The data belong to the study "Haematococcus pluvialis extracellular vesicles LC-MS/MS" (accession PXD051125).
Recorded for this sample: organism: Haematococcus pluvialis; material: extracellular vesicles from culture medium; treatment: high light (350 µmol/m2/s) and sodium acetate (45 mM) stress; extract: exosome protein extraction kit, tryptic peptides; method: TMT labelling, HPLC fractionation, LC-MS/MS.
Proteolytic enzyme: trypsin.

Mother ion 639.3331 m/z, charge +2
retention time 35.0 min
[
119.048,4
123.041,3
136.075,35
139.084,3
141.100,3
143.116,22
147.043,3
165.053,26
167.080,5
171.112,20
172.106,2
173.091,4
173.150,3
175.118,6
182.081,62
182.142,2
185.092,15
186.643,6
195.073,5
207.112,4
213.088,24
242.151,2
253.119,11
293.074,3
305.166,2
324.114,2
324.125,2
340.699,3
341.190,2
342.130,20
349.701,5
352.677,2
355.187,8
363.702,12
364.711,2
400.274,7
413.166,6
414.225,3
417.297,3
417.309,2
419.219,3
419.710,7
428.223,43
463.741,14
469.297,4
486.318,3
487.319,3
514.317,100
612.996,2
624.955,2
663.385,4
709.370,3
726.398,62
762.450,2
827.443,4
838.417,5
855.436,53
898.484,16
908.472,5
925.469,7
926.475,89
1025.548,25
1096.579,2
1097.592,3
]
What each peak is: b3 514.317; b7 926.475; y1 182.081; b5 726.398; b6 855.436; Y immonium 136.075; b8 1025.548; internal PD 213.088; internal AV-28 143.116; internal AV 171.112; internal PDE 342.130; a7 898.484; internal PD-28 185.092; y2 253.119; b2 400.274; internal PDEA 413.166; b6-17 838.417; b7-18 908.472; a6 827.443; a3 486.318; b5-17 709.370; internal AVA 242.151; b9 1096.579
Candidates, best first:
#1 [TMT6plex]-GINPDEAVAY | 99%
Formula: C54[13C]4H89N12[15N]O19
Calculated mass: 1276.6502 Da
Bonds covered: 7 of 9